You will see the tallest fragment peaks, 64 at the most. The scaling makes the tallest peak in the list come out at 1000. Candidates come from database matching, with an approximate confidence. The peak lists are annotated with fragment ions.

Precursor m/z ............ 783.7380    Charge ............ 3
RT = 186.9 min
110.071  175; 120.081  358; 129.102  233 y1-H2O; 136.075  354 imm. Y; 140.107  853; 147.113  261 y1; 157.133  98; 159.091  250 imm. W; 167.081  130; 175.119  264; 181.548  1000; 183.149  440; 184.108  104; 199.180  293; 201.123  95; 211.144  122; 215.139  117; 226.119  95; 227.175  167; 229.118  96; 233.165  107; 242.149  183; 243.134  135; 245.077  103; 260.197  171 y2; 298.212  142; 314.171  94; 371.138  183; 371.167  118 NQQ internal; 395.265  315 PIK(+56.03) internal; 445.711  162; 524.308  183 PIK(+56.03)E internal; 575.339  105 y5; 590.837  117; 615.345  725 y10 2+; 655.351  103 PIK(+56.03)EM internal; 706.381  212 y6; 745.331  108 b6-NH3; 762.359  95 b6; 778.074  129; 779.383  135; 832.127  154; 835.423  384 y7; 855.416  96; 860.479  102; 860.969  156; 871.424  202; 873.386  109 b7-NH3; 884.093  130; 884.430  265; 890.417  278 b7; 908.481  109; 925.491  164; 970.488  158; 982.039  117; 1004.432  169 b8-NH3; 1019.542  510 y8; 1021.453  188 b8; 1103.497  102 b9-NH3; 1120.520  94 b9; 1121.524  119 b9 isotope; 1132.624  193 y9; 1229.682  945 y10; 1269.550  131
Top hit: LGYWNQQMVPIK(+56.03)EMTDVLK [very likely, 90%]
PTMs: propionylation on K12
Chemical formula: C107H169N25O30S2
Intensity explained: 45%
Bond coverage: 11 of 18
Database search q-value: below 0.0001
Protein: Transcription elongation factor SPT5 (SUPT5H, O00267)
Precursor neutral mass: 2348.192 Da
Stretches of unproven order: L1-Q6, T15-V17

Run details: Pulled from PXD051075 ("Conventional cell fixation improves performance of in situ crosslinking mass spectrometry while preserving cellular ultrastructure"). Species in the dataset: Escherichia coli and Homo sapiens. Sample details: strain: A549; material: cells; treatment: 4% formaldehyde fixation; dose: 1 mM labeling reagent; time: 30 min labeling; medium: Ham's F-12K with 10% FBS. Enzyme: trypsin. Run on Orbitrap Eclipse, fragmented with HCD.